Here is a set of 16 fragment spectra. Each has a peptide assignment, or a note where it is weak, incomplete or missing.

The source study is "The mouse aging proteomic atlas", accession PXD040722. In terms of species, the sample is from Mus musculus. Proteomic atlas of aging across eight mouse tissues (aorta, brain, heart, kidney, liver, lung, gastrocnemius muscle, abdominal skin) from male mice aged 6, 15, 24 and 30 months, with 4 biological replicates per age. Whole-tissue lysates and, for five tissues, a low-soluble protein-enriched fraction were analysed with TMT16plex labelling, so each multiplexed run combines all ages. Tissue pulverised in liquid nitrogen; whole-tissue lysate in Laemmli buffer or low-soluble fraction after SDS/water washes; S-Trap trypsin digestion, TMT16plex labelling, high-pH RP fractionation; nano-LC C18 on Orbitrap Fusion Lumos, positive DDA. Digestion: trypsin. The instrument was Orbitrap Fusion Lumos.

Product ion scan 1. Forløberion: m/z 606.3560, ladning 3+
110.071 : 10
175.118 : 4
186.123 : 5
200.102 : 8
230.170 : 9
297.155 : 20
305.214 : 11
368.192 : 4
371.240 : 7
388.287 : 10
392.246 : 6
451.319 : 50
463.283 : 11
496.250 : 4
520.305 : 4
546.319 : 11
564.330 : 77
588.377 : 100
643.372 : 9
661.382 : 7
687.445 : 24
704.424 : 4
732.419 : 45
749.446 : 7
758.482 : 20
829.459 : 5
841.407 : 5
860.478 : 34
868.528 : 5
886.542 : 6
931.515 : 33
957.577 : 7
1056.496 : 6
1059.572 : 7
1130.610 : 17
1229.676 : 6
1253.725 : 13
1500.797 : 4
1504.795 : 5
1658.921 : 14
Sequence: [TMTpro]-AARGEAAQLGHK[TMTpro]
How sure: low, 45%
Fragment ions: 451.319 (y1+), 588.377 (y2+), 758.482 (y4+), 886.542 (y5+), 957.577 (y6+), 931.515 (b7+), 1059.572 (b8+), 1229.676 (b10+), 200.102 (int AQ), 110.071 (immonium H), 305.214 (cleaved tag)

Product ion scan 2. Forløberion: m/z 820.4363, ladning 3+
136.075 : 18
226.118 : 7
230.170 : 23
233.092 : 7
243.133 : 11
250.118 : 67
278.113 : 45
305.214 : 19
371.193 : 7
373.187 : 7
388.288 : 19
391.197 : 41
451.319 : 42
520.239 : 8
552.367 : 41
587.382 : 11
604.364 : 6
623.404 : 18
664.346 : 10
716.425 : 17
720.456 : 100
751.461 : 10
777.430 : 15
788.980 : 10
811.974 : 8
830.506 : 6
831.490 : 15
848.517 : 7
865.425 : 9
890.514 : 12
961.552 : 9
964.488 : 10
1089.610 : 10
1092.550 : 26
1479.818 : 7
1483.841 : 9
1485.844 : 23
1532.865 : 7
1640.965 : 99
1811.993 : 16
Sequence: NYLEQPGK[+304.2071]EC[+45.9877]VQPATK[+304.2071]
How sure: fairly high, 90%
Fragment ions: 451.319 (y1+), 552.367 (y2+), 623.404 (y3+), 720.456 (y4+), 848.517 (y5+), 1811.993 (y11+), 278.113 (b2+), 391.197 (b3+), 520.239 (b4+), 830.506 (y5-H2O+), 831.490 (y5-NH3+), 373.187 (b3-H2O+), 250.118 (a2+), 226.118 (int QP), 243.133 (int LE), 371.193 (int LEQ), 587.382 (int PGK[+304.2071]), 716.425 (int PGK[+304.2071]E), 865.425 (int PGK[+304.2071]EC[+45.9877]), 964.488 (int PGK[+304.2071]EC[+45.9877]V), 136.075 (immonium Y), 305.214 (cleaved tag)

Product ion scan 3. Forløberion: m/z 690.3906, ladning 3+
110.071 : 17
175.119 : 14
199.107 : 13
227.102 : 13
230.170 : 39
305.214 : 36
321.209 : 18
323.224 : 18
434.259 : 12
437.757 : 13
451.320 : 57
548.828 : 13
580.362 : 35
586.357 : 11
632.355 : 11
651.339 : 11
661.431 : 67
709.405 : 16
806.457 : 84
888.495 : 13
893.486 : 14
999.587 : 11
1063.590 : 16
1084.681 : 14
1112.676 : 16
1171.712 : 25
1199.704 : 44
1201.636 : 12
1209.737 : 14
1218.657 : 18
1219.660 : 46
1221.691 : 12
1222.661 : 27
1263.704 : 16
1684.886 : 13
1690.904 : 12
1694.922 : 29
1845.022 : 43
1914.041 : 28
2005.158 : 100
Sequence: [TMTpro]-ERVM[Oxidation]GLGLSPEEK[TMTpro]
How sure: high, 99%
Fragment ions: 451.320 (y1+), 580.362 (y2+), 709.405 (y3+), 806.457 (y4+), 434.259 (b1+), 893.486 (b5+), 1063.590 (b7+), 1263.704 (b9+), 632.355 (b9++), 999.587 (b7-CH4SO+), 1112.676 (b8-CH4SO+), 1199.704 (b9-CH4SO+), 661.431 (a3+), 305.214 (cleaved tag)

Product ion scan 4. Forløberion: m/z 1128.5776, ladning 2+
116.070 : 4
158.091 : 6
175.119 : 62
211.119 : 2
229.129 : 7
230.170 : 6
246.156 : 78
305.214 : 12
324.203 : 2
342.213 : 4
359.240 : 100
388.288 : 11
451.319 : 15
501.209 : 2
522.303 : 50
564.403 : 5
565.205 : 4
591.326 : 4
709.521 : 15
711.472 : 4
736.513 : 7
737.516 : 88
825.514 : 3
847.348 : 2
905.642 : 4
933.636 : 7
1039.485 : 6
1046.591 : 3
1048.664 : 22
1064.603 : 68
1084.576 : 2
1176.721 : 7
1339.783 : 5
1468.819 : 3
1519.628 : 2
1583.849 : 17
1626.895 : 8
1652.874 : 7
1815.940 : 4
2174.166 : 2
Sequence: [+304.2071]-K[+304.2071]PVDQYEDC[+47.9847]YLAR
How sure: low, 40%
Fragment ions: 175.119 (y1+), 246.156 (y2+), 359.240 (y3+), 522.303 (y4+), 1519.628 (y12+), 737.516 (b1+), 933.636 (b3+), 1048.664 (b4+), 1176.721 (b5+), 1339.783 (b6+), 1468.819 (b7+), 1583.849 (b8+), 158.091 (y1-NH3+), 229.129 (y2-NH3+), 342.213 (y3-NH3+), 709.521 (a1+), 905.642 (a3+), 305.214 (cleaved tag)

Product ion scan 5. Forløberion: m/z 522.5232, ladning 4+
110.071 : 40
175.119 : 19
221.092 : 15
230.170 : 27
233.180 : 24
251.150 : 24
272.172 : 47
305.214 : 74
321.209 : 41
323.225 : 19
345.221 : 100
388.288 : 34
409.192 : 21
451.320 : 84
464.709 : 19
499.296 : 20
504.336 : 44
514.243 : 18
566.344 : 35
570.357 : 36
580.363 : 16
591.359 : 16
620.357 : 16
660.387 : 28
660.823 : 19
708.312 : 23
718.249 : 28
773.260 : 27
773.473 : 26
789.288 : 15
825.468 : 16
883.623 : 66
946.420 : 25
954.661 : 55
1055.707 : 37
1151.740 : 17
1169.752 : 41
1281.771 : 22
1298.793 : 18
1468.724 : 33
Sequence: IHM[+15.9949]GNC[+45.9877]AENTAK[+304.2071]K[+304.2071]
How sure: fairly high, 90%
Fragment ions: 451.320 (y1+), 883.623 (y2+), 954.661 (y3+), 1055.707 (y4+), 1169.752 (y5+), 1298.793 (y6+), 251.150 (b2+), 718.249 (b6+), 789.288 (b7+), 1151.740 (y5-H2O+), 1281.771 (y6-NH3+), 110.071 (immonium H), 305.214 (cleaved tag)

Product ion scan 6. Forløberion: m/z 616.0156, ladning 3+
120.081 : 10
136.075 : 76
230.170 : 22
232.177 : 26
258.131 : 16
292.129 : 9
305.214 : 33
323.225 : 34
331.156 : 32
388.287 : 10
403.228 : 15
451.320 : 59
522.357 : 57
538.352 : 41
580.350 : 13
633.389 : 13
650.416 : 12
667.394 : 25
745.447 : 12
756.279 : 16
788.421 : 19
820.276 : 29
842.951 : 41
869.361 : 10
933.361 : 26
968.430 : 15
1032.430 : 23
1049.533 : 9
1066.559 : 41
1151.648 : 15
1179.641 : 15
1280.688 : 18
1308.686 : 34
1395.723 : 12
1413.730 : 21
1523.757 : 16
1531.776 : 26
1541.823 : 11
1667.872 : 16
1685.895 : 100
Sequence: [TMTpro]-TRNEFNLESK[TMTpro]
How sure: high, 99%
Fragment ions: 451.320 (y1+), 538.352 (y2+), 667.394 (y3+), 403.228 (b4++), 1066.559 (b6+), 1179.641 (b7+), 1308.686 (b8+), 1395.723 (b9+), 788.421 (b4-NH3+), 1049.533 (b6-NH3+), 1151.648 (a7+), 1280.688 (a8+), 120.081 (immonium F), 305.214 (cleaved tag)

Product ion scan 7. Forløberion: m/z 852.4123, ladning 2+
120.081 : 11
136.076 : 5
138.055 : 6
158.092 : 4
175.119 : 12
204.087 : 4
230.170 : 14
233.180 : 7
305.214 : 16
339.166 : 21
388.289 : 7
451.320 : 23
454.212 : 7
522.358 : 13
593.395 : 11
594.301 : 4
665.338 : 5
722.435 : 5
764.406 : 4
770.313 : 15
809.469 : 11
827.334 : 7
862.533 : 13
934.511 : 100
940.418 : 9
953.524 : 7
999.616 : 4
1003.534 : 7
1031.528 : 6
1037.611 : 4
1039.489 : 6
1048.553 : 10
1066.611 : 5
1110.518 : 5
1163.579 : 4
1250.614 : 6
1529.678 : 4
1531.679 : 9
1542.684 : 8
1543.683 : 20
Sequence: [+304.2071]-C[+45.9877]SNN[+0.9840]GLVAGFQSR
How sure: low, 55%
Other possibilities: [+304.2071]-C[+45.9877]SN[+0.9840]NGLVAGFQSR - very low, 35%
Too few site-determining ions to place the modification firmly.
Fragment ions (first sequence): 175.119 (y1+), 594.301 (y5+), 665.338 (y6+), 764.406 (y7+), 934.511 (y9+), 1163.579 (y11+), 1250.614 (y12+), 454.212 (b1+), 770.313 (b4+), 827.334 (b5+), 940.418 (b6+), 1039.489 (b7+), 1110.518 (b8+), 158.092 (y1-NH3+), 1031.528 (y10-H2O+), 120.081 (immonium F), 305.214 (cleaved tag)

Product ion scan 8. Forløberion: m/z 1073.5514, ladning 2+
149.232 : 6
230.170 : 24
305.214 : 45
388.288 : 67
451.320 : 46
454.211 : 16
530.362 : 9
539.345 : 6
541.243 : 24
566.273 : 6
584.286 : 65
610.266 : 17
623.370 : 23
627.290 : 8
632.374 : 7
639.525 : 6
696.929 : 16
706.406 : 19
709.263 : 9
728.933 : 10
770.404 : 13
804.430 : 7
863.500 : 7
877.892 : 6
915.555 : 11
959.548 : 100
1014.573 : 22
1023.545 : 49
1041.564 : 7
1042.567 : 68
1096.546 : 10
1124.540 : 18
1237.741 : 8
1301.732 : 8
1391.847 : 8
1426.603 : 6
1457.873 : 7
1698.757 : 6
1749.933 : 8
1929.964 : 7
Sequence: [+304.2071]-C[+45.9877]SC[+45.9877]K[+304.2071]PGVM[+15.9949]GDK[+304.2071] at M+1
How sure: medium, 65%
Fragment ions: 451.320 (y1+), 623.370 (y3+), 770.404 (y4+), 1023.545 (y7+), 454.211 (b1+), 541.243 (b2+), 706.406 (y4-CH4SO+), 959.548 (y7-CH4SO+), 1391.847 (y8-CH4SO+), 305.214 (cleaved tag)

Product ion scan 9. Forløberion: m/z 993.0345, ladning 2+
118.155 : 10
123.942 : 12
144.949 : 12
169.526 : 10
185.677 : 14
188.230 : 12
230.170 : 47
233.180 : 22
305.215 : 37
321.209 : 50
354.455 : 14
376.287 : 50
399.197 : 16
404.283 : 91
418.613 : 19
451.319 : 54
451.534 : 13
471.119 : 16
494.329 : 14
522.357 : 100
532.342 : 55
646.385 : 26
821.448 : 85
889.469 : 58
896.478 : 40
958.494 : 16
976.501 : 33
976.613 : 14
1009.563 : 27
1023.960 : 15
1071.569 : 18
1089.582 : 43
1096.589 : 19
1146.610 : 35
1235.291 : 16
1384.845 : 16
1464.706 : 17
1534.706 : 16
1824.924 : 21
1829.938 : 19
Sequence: [TMTpro]-VQNQDSLGW[Oxidation]DAK[TMTpro]
How sure: medium, 75%
Fragment ions: 451.319 (y1+), 522.357 (y2+), 896.478 (y5+), 1009.563 (y6+), 1096.589 (y7+), 404.283 (b1+), 532.342 (b2+), 646.385 (b3+), 889.469 (b5+), 976.501 (b6+), 1089.582 (b7+), 1146.610 (b8+), 821.448 (y4-H2O+), 958.494 (b6-H2O+), 1071.569 (b7-H2O+), 376.287 (a1+), 305.215 (cleaved tag)

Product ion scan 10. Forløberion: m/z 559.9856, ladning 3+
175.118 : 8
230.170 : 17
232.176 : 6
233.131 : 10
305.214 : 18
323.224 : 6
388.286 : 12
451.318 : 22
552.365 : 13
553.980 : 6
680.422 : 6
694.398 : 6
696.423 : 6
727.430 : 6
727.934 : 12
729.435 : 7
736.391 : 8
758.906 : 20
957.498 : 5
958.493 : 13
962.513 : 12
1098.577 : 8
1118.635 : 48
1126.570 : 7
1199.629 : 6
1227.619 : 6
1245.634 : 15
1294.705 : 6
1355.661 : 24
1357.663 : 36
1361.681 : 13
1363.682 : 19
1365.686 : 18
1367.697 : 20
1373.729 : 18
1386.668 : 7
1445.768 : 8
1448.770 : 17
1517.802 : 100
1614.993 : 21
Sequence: [TMTpro]-YREASSGATK[TMTpro]
How sure: medium, 65%
Fragment ions: 451.318 (y1+), 552.365 (y2+), 680.422 (y4+), 1126.570 (b8+), 1227.619 (b9+), 736.391 (b3-NH3+), 1098.577 (a8+), 1199.629 (a9+), 553.980 (parent-H2O+++), 305.214 (cleaved tag)

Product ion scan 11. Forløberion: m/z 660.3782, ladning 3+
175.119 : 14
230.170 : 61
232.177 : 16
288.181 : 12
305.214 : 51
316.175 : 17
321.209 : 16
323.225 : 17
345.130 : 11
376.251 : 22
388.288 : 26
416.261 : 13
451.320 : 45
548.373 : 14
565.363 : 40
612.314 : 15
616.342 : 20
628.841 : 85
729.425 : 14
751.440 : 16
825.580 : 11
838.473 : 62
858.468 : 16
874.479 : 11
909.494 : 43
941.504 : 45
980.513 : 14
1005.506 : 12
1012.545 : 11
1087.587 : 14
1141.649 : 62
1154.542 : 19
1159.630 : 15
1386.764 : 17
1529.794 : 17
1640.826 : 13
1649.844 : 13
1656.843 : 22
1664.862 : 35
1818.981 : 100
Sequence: [TMTpro]-AK[TMTpro]W[Dioxidation]DSWNK[TMTpro]
How sure: fairly high, 90%
Fragment ions: 451.320 (y1+), 565.363 (y2+), 751.440 (y3+), 838.473 (y4+), 376.251 (b1+), 1141.649 (b4+), 1154.542 (y6-NH3+), 305.214 (cleaved tag)

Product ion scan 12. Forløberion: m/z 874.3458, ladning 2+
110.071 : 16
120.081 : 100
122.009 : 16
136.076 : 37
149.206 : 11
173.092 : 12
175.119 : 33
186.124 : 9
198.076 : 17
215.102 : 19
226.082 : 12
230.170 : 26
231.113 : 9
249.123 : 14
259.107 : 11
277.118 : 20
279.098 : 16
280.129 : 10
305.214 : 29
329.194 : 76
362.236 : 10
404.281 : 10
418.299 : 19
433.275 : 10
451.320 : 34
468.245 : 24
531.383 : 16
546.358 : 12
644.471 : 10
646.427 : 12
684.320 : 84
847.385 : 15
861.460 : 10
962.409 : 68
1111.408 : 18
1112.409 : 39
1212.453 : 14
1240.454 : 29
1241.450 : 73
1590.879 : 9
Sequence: [+304.2071]-M[+31.9898]TDYDC[+45.9877]EFENV
How sure: low, 40%
Fragment ions: 468.245 (b1+), 684.320 (b3+), 847.385 (b4+), 962.409 (b5+), 1111.408 (b6+), 1240.454 (b7+), 215.102 (y2-NH3+), 1212.453 (a7+), 120.081 (immonium F), 136.076 (immonium Y), 305.214 (cleaved tag)

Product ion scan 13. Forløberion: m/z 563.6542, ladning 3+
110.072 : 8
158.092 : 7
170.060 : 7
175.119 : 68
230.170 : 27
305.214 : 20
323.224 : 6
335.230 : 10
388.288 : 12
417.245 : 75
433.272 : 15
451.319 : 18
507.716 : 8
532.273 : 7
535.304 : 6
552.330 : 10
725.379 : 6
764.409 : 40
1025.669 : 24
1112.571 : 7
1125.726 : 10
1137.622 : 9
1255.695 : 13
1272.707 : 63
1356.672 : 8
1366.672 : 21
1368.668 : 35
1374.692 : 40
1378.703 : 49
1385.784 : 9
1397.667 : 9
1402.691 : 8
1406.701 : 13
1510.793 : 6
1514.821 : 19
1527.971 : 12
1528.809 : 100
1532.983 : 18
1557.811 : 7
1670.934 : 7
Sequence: [TMTpro]-ETW[Trp->Kynurenin]K[TMTpro]DIER
How sure: fairly high, 90%
Fragment ions: 175.119 (y1+), 417.245 (y3+), 532.273 (y4+), 1255.695 (y7+), 535.304 (b2+), 725.379 (b3+), 1272.707 (b5+), 1385.784 (b6+), 1514.821 (b7+), 158.092 (y1-NH3+), 1137.622 (y6-NH3+), 305.214 (cleaved tag)

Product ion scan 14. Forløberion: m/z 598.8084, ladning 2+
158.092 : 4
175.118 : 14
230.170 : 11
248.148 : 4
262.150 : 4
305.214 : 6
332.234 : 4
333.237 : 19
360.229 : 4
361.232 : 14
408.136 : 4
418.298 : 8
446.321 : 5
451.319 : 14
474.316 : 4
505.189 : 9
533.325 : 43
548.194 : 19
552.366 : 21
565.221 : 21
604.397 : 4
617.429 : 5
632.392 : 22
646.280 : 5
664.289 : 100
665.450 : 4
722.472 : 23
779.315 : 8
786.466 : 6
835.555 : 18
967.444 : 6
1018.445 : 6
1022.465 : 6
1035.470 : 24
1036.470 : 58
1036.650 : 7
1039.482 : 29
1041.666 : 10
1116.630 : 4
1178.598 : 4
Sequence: [+304.2071]-LDVPGC[+45.9877]SR
How sure: fairly high, 90%
Fragment ions: 175.118 (y1+), 262.150 (y2+), 565.221 (y5+), 664.289 (y6+), 779.315 (y7+), 418.298 (b1+), 533.325 (b2+), 632.392 (b3+), 786.466 (b5+), 158.092 (y1-NH3+), 548.194 (y5-NH3+), 646.280 (y6-H2O+), 604.397 (a3+), 305.214 (cleaved tag)

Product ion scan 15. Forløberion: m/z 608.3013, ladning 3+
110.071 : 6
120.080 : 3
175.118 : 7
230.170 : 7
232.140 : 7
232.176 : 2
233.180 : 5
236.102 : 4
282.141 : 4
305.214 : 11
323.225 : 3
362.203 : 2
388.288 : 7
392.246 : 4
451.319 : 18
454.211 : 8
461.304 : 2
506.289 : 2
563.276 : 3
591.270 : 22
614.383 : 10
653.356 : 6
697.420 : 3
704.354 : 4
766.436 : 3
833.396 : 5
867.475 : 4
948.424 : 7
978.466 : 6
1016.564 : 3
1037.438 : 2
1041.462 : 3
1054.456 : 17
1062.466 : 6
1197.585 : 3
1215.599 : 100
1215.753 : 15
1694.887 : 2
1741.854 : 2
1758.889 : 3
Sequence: [+304.2071]-C[+45.9877]HLEDNM[+15.9949]YK[+304.2071]
How sure: fairly high, 85%
Fragment ions: 451.319 (y1+), 614.383 (y2+), 454.211 (b1+), 591.270 (b2+), 704.354 (b3+), 833.396 (b4+), 948.424 (b5+), 1062.466 (b6+), 697.420 (y3-CH4SO+), 563.276 (a2+), 110.071 (immonium H), 305.214 (cleaved tag)

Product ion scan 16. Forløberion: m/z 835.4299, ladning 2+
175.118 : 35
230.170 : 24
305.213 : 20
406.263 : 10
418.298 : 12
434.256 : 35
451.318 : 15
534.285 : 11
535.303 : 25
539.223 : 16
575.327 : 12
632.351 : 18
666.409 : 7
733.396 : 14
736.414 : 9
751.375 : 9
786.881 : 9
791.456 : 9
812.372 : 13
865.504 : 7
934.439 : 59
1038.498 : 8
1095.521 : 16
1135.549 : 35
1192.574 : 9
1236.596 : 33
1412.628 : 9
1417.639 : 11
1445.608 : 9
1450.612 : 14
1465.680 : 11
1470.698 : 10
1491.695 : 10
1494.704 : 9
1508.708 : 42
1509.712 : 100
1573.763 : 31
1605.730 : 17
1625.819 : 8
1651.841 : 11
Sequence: [TMTpro]-ETPSW[Dioxidation]TGPGFVR
How sure: low, 55%
Fragment ions: 175.118 (y1+), 575.327 (y5+), 733.396 (y7+), 1135.549 (y10+), 1236.596 (y11+), 434.256 (b1+), 535.303 (b2+), 632.351 (b3+), 1038.498 (b6+), 1095.521 (b7+), 1192.574 (b8+), 934.439 (y8-NH3+), 406.263 (a1+), 305.213 (cleaved tag)